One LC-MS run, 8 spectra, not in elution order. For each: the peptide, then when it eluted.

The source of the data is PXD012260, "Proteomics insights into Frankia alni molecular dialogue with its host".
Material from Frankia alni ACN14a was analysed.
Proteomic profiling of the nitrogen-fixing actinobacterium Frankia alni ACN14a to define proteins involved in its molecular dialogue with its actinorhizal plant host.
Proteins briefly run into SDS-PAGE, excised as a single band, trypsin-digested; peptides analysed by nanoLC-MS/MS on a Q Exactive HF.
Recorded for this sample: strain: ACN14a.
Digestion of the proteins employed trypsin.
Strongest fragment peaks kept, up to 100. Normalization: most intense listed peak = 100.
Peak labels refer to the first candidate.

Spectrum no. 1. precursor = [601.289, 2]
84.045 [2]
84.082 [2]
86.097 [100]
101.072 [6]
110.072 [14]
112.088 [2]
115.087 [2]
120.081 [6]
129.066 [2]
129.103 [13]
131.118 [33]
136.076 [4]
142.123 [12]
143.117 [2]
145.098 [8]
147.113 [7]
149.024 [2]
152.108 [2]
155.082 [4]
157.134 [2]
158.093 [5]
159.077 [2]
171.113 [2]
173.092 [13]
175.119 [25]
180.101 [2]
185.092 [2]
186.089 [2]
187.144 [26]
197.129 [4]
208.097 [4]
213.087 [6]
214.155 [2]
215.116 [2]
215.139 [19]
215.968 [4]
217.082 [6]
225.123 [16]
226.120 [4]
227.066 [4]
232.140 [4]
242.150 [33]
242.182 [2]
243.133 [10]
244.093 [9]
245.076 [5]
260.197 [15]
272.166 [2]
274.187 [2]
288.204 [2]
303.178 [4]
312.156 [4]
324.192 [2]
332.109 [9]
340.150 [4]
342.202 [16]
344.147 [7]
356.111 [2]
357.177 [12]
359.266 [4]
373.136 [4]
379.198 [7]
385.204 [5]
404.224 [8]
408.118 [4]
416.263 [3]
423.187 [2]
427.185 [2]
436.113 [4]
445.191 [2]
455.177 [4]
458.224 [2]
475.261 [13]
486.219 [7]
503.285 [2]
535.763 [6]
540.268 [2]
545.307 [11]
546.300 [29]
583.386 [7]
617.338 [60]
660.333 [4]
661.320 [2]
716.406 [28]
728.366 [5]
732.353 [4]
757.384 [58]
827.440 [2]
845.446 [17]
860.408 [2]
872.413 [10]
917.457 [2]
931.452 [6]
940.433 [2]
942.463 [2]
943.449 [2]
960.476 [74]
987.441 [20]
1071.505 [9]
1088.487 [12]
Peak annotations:
84.05 imm. E-H2O
86.10 imm. L/I
101.07 imm. Q
112.09 imm. R-NH3
158.09 y1-NH3
175.12 y1
187.14 a2
197.13 b2-H2O
215.14 b2
288.20 y2
312.16 b3-H2O
332.11 int(TDD)
373.14 int(DEQ)
379.20 y6 2+
416.26 y3
427.19 b4-H2O
445.19 b4
545.31 y4
660.33 y5
757.38 y6
872.41 y7
987.44 y8
1088.49 y9
Ranking:
1) ITDDPDEQLR [almost certain, 99%]
Further peaks fit a co-eluting peptide: LQDEVAAATAGR, 2+, precursor 601.31. Ions: y2 232.14, b2 242.15, y3 303.18, b3 357.18, y4 404.22, y5 475.26, b4 486.22, y6 546.30, y7 617.34, y8 716.41, y9 845.45, y10 960.48
Elution time: 25.9 minutes

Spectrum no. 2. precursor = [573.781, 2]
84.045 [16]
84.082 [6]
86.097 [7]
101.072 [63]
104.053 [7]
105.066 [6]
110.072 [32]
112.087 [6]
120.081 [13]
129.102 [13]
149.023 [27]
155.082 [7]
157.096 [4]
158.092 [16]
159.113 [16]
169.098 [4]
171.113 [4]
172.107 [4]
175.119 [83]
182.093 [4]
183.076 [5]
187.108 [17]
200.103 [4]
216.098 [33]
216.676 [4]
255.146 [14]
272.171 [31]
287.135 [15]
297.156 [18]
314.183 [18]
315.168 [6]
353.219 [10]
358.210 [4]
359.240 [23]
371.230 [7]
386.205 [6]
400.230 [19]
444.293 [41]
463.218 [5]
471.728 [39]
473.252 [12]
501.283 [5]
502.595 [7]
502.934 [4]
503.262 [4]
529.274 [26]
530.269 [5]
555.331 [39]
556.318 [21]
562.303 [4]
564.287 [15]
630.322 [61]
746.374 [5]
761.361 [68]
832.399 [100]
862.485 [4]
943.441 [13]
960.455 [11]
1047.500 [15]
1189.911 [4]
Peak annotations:
84.05 imm. E-H2O
101.07 imm. Q
104.05 imm. M
112.09 imm. R-NH3
158.09 y1-NH3
159.11 a2
169.10 b2-H2O
172.11 int(QA-CO)
175.12 y1
187.11 b2
200.10 int(QA)
216.10 int(SQ)
255.15 y2-NH3
272.17 y2
287.14 int(SQA)
297.16 b3-H2O
315.17 b3
358.21 a4
386.21 b4
400.23 y3
471.73 y8-H2O 2+
529.27 y4
630.32 y5
761.36 y6
832.40 y7
943.44 y8-NH3
960.46 y8
1047.50 y9
Ranking:
1) VSQAMTEQPR [almost certain, 99%]
Elution time: 15.9 minutes

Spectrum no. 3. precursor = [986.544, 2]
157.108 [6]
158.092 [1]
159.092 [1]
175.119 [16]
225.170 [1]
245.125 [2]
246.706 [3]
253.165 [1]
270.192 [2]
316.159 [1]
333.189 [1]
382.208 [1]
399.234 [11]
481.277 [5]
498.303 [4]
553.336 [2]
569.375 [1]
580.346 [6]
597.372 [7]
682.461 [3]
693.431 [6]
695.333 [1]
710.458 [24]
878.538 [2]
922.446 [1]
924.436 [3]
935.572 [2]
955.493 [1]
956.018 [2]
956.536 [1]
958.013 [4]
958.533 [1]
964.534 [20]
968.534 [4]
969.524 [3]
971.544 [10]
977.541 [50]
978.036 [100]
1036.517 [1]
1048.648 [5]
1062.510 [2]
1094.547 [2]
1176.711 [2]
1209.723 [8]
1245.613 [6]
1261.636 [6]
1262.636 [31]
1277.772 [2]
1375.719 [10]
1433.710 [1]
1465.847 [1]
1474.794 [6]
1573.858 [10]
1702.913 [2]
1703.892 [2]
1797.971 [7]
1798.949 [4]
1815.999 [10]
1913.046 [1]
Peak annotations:
157.11 y1-H2O
158.09 y1-NH3
175.12 y1
245.13 y2-NH3
253.17 b2-NH3
270.19 b2
316.16 y3-NH3
333.19 y3
382.21 b3-NH3
399.23 b3
481.28 b4-NH3
498.30 b4
553.34 b11 2+
569.38 a5
580.35 b5-NH3
597.37 b5
682.46 a6
693.43 b6-NH3
695.33 y7
710.46 b6
878.54 b8
924.44 y10
935.57 b9
977.54 p-H2O 2+
978.04 p-NH3 2+
1048.65 b10
1094.55 y12
1176.71 b12
1245.61 y14-NH3
1262.64 y14
1277.77 b13
1375.72 y15
1465.85 b15
1474.79 y16
1573.86 y17
1702.91 y18
1797.97 b19
1798.95 y19-NH3
1816.00 y19
Ranking:
1) RLEVVLPAGLGATSTSSASR [almost certain, 99%]
Elution time: 46.0 minutes

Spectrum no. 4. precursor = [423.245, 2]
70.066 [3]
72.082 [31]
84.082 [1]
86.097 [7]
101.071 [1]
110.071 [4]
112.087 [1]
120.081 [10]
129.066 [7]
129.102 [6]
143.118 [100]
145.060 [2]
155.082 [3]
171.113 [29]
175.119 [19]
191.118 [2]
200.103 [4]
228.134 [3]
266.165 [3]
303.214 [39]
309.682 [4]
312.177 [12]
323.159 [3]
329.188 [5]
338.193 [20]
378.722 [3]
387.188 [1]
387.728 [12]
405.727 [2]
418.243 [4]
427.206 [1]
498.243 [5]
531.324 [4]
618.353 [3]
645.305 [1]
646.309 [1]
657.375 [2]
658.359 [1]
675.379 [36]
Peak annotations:
72.08 imm. V
84.08 imm. K-NH3
86.10 imm. L/I
112.09 imm. R-NH3
143.12 a2
145.06 int(GS)
171.11 b2
175.12 y1
228.13 b3
266.17 y4 2+
303.21 y2
309.68 y5 2+
329.19 y6-H2O 2+
338.19 y6 2+
378.72 y7-H2O 2+
387.73 y7 2+
418.24 y3
531.32 y4
618.35 y5
657.38 y6-H2O
658.36 y6-NH3
675.38 y6
Ranking:
1) AVGSLDKR [almost certain, 99%]
Elution time: 10.1 minutes

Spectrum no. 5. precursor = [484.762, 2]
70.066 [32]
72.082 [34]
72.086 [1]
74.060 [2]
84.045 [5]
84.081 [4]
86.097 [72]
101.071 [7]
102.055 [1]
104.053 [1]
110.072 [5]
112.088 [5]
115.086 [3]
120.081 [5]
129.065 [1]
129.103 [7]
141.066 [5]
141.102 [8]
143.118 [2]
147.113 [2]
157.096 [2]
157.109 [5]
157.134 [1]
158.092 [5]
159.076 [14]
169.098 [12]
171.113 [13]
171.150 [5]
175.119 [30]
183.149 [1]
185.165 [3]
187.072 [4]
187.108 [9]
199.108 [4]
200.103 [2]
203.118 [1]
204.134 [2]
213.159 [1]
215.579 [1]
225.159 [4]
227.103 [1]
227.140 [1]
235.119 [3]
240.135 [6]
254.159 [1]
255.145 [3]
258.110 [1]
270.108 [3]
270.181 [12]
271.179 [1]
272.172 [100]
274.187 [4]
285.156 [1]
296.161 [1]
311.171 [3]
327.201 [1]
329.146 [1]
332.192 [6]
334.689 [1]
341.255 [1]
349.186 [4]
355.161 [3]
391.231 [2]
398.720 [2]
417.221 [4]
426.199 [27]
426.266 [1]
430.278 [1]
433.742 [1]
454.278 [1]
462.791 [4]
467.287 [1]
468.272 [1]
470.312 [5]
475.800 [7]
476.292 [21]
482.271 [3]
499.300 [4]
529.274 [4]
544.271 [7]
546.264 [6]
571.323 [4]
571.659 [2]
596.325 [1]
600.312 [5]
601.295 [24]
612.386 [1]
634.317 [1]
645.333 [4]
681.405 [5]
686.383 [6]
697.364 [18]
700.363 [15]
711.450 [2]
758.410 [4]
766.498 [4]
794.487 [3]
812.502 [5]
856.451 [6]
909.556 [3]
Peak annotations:
70.07 imm. P
74.06 a1
86.10 imm. L/I
112.09 imm. R-NH3
141.07 b2-H2O
141.10 int(PA-CO)
143.12 int(GL-CO)
157.11 y1-H2O
158.09 y1-NH3
159.08 b2
169.10 int(PA)
171.11 int(GL)
175.12 y1
187.07 int(AD)
240.14 int(PAA)
255.15 y2-NH3
258.11 int(AAD)
272.17 y2
311.17 int(PAAA)
329.15 int(AAAD)
349.19 y7 2+
355.16 int(AADP)
426.20 int(PAAAD)
529.27 y5
600.31 y6
697.36 b8
Ranking:
1) TGLPAAADPR [almost certain, 99%]
Elution time: 25.6 minutes

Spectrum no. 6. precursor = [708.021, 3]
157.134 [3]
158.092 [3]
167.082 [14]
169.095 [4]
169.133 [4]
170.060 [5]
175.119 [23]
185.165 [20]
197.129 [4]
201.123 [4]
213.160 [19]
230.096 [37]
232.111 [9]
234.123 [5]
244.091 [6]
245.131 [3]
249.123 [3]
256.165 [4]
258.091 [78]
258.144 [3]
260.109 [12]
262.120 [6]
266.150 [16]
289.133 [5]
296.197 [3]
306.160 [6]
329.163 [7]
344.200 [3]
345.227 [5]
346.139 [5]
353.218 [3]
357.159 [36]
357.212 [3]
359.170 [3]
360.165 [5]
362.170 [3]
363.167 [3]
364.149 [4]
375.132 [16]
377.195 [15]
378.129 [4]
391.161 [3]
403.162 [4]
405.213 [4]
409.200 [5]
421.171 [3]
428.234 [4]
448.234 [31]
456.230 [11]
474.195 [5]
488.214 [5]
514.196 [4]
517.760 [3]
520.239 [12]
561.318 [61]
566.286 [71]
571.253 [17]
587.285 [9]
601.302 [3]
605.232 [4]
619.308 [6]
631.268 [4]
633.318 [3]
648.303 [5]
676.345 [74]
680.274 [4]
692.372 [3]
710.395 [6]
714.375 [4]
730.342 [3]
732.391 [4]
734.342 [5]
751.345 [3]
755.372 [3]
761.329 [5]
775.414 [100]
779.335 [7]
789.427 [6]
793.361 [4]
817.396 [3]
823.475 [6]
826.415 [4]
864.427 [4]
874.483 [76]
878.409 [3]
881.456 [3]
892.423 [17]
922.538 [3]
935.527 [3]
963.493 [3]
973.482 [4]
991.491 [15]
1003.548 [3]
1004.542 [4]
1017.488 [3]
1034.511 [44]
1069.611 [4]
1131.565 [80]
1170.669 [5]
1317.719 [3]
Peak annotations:
158.09 y1-NH3
169.13 int(VP-CO)
175.12 y1
185.17 a2
197.13 int(VP)
213.16 b2
230.10 int(PC[Carbamidomethyl]-CO)
232.11 int(MQ-CO)
244.09 int(QD)
245.13 int(IM)
249.12 int(FT)
256.17 int(LAA)
258.09 int(PC[Carbamidomethyl])
258.14 int(TGV)
260.11 int(MQ)
289.13 y2-NH3
306.16 y2
344.20 b3
346.14 int(DFT-H2O)
357.16 int(VPC[Carbamidomethyl])
364.15 int(DFT)
375.13 int(MQD)
377.20 y3
391.16 int(QDF)
405.21 int(FTGV)
421.17 int(DFTG)
448.23 y4
456.23 int(VPC[Carbamidomethyl]V)
488.21 int(IMQD)
517.76 y9 2+
561.32 y5
566.29 y10 2+
571.25 int(PC[Carbamidomethyl]VVD)
587.29 b5
676.35 y6
775.41 y7
817.40 b7-H2O
864.43 a8
874.48 y8
892.42 b8
963.49 a9
973.48 b9-H2O
991.49 b9
1017.49 y9-NH3
1034.51 y9
1131.57 y10
Ranking:
1) VIMQDFTGVPC[Carbamidomethyl]VVDLAAMR [almost certain, 99%]
Elution time: 58.8 minutes

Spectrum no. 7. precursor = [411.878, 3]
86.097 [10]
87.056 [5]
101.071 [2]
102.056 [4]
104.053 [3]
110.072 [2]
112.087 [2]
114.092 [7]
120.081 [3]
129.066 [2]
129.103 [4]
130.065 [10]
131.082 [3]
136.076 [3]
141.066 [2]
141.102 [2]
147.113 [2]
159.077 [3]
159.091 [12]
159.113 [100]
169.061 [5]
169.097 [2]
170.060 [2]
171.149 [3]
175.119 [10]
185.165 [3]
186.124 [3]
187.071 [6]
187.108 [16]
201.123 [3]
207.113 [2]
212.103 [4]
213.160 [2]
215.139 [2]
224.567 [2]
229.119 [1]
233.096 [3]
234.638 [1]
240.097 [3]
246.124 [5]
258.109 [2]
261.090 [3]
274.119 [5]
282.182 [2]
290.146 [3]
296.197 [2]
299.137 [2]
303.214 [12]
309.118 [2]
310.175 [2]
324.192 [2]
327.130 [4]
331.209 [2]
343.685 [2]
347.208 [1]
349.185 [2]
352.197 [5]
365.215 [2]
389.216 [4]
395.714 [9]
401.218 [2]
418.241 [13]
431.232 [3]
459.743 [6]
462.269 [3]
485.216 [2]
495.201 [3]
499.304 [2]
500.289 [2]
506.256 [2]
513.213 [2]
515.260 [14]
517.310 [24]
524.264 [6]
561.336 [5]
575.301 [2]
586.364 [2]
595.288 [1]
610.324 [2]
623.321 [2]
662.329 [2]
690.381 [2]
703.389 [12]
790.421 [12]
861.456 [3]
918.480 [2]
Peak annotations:
101.07 int(GA-CO)
102.06 imm. E
112.09 imm. R-NH3
129.07 int(GA)
129.10 y1-H2O
131.08 int(AS-CO)
141.07 int(AS-H2O)
147.11 y1
159.08 int(AS)
159.09 imm. W
159.11 a2
169.06 int(EG-H2O)
169.10 b2-H2O
187.07 int(EG)
187.11 b2
201.12 int(VE-CO)
229.12 int(VE)
240.10 int(EGA-H2O)
246.12 int(SW-CO)
258.11 int(EGA)
274.12 int(SW)
303.21 y2
343.69 y5-NH3 2+
352.20 y5 2+
395.71 y6 2+
401.22 y3-NH3
418.24 y3
431.23 y7 2+
459.74 y8 2+
499.30 y4-H2O
515.26 y9-H2O 2+
517.31 y4
524.26 y9 2+
703.39 y5
790.42 y6
861.46 y7
918.48 y8
Ranking:
1) SVEGASWVDRK [almost certain, 99%]
Elution time: 24.1 minutes

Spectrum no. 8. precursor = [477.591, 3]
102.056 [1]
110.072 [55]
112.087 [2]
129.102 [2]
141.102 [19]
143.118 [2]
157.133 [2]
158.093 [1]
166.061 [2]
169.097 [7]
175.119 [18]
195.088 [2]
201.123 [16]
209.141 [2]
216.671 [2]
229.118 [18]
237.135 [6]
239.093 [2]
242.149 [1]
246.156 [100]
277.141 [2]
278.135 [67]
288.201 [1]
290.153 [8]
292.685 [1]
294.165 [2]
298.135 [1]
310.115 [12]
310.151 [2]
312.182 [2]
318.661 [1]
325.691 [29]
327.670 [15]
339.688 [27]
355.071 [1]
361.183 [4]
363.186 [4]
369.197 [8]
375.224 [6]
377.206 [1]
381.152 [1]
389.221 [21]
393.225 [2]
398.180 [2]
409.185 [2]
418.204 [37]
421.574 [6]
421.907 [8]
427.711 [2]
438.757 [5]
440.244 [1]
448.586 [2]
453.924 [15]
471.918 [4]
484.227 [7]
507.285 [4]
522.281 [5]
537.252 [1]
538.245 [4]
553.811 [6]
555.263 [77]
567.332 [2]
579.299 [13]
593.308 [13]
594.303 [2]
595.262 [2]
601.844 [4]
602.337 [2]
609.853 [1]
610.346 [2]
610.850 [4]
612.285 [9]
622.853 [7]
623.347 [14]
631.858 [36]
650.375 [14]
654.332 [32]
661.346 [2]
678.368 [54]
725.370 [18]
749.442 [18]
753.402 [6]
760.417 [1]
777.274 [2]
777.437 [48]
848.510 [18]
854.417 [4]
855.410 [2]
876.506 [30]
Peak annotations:
102.06 imm. E
110.07 imm. H
112.09 imm. R-NH3
158.09 y1-NH3
175.12 y1
195.09 int(HG)
201.12 int(VE-CO)
209.14 int(VH-CO)
229.12 int(VE)
237.14 int(VH)
246.16 y2
277.14 b2-NH3
278.14 y5 2+
290.15 b5 2+
294.17 b2
310.12 int(HGD)
318.66 y6-H2O 2+
327.67 y6 2+
339.69 b6 2+
361.18 y3
375.22 b3-H2O
377.21 y7 2+
381.15 int(HGDA)
389.22 b7 2+
393.23 int(VVHG)
409.19 int(VHGD)
418.20 y4
438.76 b8 2+
471.92 p-NH3 3+
507.29 b9 2+
522.28 b4
537.25 y5-H2O
555.26 y5
579.30 b5
593.31 b11 2+
650.38 a6
654.33 y6
661.35 b6-NH3
678.37 b6
749.44 a7
753.40 y7
760.42 b7-NH3
777.44 b7
848.51 a8
876.51 b8
Ranking:
1) HRVEGVVVHGDAR [almost certain, 99%]
Elution time: 11.0 minutes